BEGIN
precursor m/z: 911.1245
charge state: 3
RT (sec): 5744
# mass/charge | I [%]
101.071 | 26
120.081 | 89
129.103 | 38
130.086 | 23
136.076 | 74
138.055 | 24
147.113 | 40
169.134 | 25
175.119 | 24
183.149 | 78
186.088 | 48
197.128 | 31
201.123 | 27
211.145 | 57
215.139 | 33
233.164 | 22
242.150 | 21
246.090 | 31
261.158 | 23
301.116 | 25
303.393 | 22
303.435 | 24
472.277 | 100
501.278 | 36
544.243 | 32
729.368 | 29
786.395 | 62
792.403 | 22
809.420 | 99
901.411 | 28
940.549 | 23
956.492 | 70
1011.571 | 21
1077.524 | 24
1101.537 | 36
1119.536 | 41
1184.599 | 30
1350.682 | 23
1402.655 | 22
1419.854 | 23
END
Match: GQLEGHLGPETPLAM[Oxidation]DLFPYMALSK
Probability correct: 90%
PTMs: oxidation on M15; Chemical formula: C123H191N29O37S2; Monoisotopic mass: 2730.3397 Da; Share of listed intensity explained: 60%; Backbone bonds with an ion: 8 of 24; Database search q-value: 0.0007; From protein: Alkaline phosphatase (Alpi, F8VPQ6); Residues: 77-101; Organism: Mus musculus; Precursor neutral mass: 2730.352 Da
Explained peaks:
y1: 147.113
y7: 809.420
y8: 956.492
y10: 1184.599
y12: 1402.655
b2: 186.088
b8: 792.403
b11: 1119.536
y1-H2O: 129.103
y1-NH3: 130.086
y4-NH3²⁺: 201.123
b11-H2O: 1101.537
internal PL-CO: 183.149
internal PL: 211.145
internal LF-CO: 233.164
internal QL: 242.150
internal LF: 261.158
internal PLAM[Oxidation]D: 544.243
Imm-Q: 101.071
Imm-F: 120.081
Imm-Y: 136.076

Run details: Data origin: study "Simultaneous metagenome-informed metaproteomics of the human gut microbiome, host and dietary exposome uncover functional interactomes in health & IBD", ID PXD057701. The study's record names Homo sapiens and Mus musculus. Proteolysis: trypsin. The experiment used HCD for fragmentation.